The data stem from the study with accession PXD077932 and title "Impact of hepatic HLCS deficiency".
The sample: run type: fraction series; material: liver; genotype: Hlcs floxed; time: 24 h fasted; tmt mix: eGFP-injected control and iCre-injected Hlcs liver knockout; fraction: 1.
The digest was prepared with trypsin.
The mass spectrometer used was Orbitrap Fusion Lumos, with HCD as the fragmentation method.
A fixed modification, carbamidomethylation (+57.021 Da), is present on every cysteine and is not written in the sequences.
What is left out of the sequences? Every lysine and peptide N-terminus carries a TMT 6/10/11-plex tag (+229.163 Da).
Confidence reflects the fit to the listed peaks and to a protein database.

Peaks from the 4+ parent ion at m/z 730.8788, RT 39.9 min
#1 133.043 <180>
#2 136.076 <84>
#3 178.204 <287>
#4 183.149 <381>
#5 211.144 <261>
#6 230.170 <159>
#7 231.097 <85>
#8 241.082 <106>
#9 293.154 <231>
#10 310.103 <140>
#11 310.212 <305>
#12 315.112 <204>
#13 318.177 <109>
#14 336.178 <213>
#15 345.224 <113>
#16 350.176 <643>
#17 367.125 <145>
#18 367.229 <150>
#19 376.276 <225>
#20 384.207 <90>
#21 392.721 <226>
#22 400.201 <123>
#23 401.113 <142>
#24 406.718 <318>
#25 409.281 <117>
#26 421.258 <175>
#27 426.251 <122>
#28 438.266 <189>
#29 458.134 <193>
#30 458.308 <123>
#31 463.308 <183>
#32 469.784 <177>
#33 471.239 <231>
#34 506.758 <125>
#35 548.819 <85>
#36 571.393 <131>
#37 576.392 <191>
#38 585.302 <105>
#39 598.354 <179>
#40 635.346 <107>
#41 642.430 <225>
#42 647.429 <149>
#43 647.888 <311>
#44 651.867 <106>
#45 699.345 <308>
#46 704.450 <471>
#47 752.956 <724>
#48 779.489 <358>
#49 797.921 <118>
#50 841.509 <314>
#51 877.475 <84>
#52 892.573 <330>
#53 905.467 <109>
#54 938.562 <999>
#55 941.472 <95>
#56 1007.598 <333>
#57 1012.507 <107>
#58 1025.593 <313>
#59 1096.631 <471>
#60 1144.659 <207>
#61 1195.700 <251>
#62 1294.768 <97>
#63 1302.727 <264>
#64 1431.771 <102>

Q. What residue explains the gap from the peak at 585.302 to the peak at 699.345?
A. A gap of 114.043 fits asparagine (N), residue mass 114.043.

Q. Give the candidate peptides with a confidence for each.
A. HAM(ox)NLEAVNTYEGTHDIHALILGR
Probability correct: 99%

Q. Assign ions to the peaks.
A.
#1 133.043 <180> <?>
#2 136.076 <84> <immonium Y>
#3 178.204 <287> <?>
#4 183.149 <381> <?>
#5 211.144 <261> <?>
#6 230.170 <159> <tag ion>
#7 231.097 <85> <?>
#8 241.082 <106> <?>
#9 293.154 <231> <b3(2+)>
#10 310.103 <140> <?>
#11 310.212 <305> <?>
#12 315.112 <204> <?>
#13 318.177 <109> <?>
#14 336.178 <213> <?>
#15 345.224 <113> <y3>
#16 350.176 <643> <b4(2+)>
#17 367.125 <145> <?>
#18 367.229 <150> <b1>
#19 376.276 <225> <?>
#20 384.207 <90> <?>
#21 392.721 <226> <?>
#22 400.201 <123> <?>
#23 401.113 <142> <?>
#24 406.718 <318> <b5(2+)>
#25 409.281 <117> <?>
#26 421.258 <175> <?>
#27 426.251 <122> <?>
#28 438.266 <189> <b2>
#29 458.134 <193> <?>
#30 458.308 <123> <y4>
#31 463.308 <183> <?>
#32 469.784 <177> <?>
#33 471.239 <231> <b6(2+)>
#34 506.758 <125> <b7(2+)>
#35 548.819 <85> <?>
#36 571.393 <131> <y5>
#37 576.392 <191> <?>
#38 585.302 <105> <b3>
#39 598.354 <179> <?>
#40 635.346 <107> <b4-64>
#41 642.430 <225> <y6>
#42 647.429 <149> <?>
#43 647.888 <311> <?>
#44 651.867 <106> <y12(2+)>
#45 699.345 <308> <b4>
#46 704.450 <471> <?>
#47 752.956 <724> <?>
#48 779.489 <358> <y7>
#49 797.921 <118> <y14(2+)>
#50 841.509 <314> <?>
#51 877.475 <84> <b6-64>
#52 892.573 <330> <y8>
#53 905.467 <109> <y16(2+)>
#54 938.562 <999> <?>
#55 941.472 <95> <b6>
#56 1007.598 <333> <y9>
#57 1012.507 <107> <b7>
#58 1025.593 <313> <?>
#59 1096.631 <471> <?>
#60 1144.659 <207> <y10>
#61 1195.700 <251> <?>
#62 1294.768 <97> <?>
#63 1302.727 <264> <y12>
#64 1431.771 <102> <y13>